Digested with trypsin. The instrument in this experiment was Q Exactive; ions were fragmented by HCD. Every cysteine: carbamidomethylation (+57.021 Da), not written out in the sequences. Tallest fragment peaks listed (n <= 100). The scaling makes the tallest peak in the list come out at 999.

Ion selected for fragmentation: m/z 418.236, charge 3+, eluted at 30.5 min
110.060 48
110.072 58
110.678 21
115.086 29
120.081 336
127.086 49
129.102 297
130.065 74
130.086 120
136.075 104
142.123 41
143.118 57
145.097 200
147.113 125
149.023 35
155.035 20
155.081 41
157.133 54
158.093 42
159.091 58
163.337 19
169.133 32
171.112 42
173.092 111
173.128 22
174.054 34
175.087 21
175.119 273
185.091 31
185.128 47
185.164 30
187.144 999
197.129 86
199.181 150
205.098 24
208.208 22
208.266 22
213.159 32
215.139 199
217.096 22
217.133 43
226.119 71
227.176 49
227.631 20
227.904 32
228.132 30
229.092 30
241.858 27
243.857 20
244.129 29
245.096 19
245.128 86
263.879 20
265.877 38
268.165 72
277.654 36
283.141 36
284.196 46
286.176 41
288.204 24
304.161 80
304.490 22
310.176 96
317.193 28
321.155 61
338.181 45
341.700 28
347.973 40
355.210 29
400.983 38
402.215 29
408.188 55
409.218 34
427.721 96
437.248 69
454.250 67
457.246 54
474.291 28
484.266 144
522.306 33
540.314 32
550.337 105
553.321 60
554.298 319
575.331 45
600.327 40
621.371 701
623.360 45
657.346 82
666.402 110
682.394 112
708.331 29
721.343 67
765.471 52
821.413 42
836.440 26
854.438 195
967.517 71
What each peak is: 147.113: y1, 310.176: y2, 457.246: y3, 554.298: y4, 277.654: y4++, 682.394: y5, 341.700: y5++, 854.438: y7, 427.721: y7++, 967.517: y8, 484.266: y8++, 173.092: b2, 286.176: b3, 129.102: y1-H2O, 130.086: y1-NH3, 155.081: b2-H2O, 268.165: b3-H2O, 145.097: a2, 284.196: internal ILG, 408.188: internal PFY, 120.081: imm F, 136.075: imm Y
Best candidate: ATILGDKPFYK [confident, 99%]
PTMs: none | Formula: C60H93N13O16 | Monoisotopic mass: 1251.6863 Da | Matched intensity: 34% | Observed mass: 1251.686 Da